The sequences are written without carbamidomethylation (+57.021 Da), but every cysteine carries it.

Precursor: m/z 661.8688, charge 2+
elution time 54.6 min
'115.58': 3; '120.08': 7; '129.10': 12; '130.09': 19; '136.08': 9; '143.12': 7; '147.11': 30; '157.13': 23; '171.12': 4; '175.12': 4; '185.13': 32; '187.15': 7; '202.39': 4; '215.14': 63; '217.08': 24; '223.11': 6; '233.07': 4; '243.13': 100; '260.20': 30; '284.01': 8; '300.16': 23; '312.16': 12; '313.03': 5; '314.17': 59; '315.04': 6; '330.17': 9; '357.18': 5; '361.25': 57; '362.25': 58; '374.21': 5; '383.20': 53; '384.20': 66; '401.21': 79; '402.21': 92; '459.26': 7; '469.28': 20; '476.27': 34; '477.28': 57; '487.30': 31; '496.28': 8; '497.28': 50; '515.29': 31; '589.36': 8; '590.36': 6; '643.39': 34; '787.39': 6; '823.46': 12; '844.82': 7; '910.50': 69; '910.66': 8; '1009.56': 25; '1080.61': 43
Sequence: LEAVSYAIDTLK
Confidence: secure, 99%
Next best: none
PTMs: none
Formula: C60H99N13O20
Theoretical neutral mass: 1321.7129 Da
Precursor error: +7.6 ppm
Explained intensity: 57%
Source protein: Molybdopterin synthase catalytic subunit (MOCS2, O96007)
Taxon: Homo sapiens
Observed mass: 1321.723 Da
Order not fixed by the main ion series: L1-E2, Y6-A7
Peaks accounted for: y(1) = 147.11, y(2) = 260.20, y(3) = 361.25, y(4) = 476.27, y(5) = 589.36, y(7) = 823.46, y(8) = 910.50, y(9) = 1009.56, y(10) = 1080.61, b(2) = 243.13, b(3) = 314.17, y(1)-H2O = 129.10, y(1)-NH3 = 130.09, y(9)-H2O 2+ = 496.28, a(2) = 215.14, int AI-CO = 157.13, int AI = 185.13, int DT = 217.08, int EAV = 300.16, int IDT-H2O = 312.16, int IDT = 330.17, int AIDT = 401.21, immonium Y = 136.08

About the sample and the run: Organism(s): Homo sapiens. MS2 fragmentation method: HCD.